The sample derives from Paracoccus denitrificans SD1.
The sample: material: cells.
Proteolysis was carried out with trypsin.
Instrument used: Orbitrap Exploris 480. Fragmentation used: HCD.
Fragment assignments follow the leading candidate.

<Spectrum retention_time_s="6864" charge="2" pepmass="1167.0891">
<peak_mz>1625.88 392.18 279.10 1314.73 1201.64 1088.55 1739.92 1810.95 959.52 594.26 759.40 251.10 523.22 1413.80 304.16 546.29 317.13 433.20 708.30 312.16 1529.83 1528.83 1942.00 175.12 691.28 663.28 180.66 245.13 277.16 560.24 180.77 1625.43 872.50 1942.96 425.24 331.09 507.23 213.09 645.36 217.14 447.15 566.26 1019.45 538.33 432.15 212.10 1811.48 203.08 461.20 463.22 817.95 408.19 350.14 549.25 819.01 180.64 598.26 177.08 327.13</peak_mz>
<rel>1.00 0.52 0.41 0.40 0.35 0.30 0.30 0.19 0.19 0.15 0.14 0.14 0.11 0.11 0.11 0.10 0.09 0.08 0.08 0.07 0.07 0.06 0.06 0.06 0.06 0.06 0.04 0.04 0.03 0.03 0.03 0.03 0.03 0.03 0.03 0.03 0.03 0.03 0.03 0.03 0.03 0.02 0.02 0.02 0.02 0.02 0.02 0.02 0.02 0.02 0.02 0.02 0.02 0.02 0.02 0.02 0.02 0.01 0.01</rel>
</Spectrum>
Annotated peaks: 175.12 (y1), 203.08 (int. MA), 212.10 (int. NP), 213.09 (int. PD), 217.14 (int. LM-CO), 245.13 (int. LM), 251.10 (a2), 277.16 (int. YL), 279.10 (b2), 304.16 (y2), 312.16 (int. PDV), 317.13 (int. MAN), 392.18 (b3), 425.24 (int. PDVL), 433.20 (y3), 523.22 (b4), 538.33 (int. PDVLI), 546.29 (y4), 566.26 (a5), 594.26 (b5), 645.36 (y5), 691.28 (b6-NH3), 708.30 (b6), 759.40 (y6), 959.52 (y8), 1019.45 (b9), 1088.55 (y9), 1201.64 (y10), 1314.73 (y11), 1413.80 (y12), 1528.83 (y13), 1529.83 (y13 iso1), 1625.88 (y14), 1739.92 (y15), 1810.95 (y16), 1942.00 (y17)
Best candidate: DYLMANPDVLIESINVLEER
Match confidence: confident
Modifications: none | Intensity explained: 91% | Order not fixed by the main ion series: D1-Y2, S13-I14